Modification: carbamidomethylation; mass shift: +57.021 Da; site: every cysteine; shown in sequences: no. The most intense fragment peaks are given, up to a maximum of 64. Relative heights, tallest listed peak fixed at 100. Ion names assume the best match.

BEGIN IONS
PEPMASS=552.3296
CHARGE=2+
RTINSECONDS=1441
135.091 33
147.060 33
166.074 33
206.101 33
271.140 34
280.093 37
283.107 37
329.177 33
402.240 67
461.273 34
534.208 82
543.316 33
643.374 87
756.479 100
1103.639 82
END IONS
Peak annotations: [(402.24, "y4"), (756.48, "y7 +LQL"), (461.27, "b4"), (543.32, "parent-H2O(2+)")]
Candidate: SFLLQLGGIR 0.90
Mods: none | Chemical formula: C51H86N14O13

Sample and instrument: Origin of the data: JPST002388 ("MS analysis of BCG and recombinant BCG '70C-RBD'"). The sample: organism: Mycobacterium bovis BCG; medium: Sauton medium; extract: SDS-PAGE gel band, in-gel trypsin digest. The digestion used trypsin. Tandem mass spectra were obtained on TripleTOF 5600.